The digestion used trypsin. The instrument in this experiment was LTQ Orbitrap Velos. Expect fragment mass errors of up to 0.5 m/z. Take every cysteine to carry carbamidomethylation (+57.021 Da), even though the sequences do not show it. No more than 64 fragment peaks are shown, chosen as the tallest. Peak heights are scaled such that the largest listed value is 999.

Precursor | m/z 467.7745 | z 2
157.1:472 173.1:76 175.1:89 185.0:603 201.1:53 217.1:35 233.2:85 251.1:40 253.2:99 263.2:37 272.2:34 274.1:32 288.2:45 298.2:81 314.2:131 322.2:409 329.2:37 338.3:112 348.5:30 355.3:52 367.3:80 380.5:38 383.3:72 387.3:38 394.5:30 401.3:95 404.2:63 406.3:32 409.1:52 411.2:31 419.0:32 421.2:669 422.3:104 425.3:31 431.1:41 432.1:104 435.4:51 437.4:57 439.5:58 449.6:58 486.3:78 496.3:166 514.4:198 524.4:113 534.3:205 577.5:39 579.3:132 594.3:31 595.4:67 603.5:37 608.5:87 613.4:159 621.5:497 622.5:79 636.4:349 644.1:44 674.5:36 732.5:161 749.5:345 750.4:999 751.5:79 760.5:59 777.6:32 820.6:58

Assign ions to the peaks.
175.1 [y1 +R], 322.2 [y2 +F], 421.2 [y3 +V], 534.3 [y4 +L], 621.5 [y5 +S], 750.4 [y6 +E], 185.0 [b2 +AL], 314.2 [b3 +E], 401.3 [b4 +S], 514.4 [b5 +L], 613.4 [b6 +V], 760.5 [b7 +F], 404.2 [y3-NH3], 383.3 [b4-H2O], 496.3 [b5-H2O], 595.4 [b6-H2O], 157.1 [a2], 486.3 [a5], 732.5 [a7 or y6-H2O], 422.3 [y3 iso1], 622.5 [y5 iso1], 751.5 [y6 iso1]

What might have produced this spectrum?
ALESLVFR
How sure: 0.99

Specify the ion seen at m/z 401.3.
m/z 401.3 is due to b4, that is, the first 4 residues (ALES), charge 1+.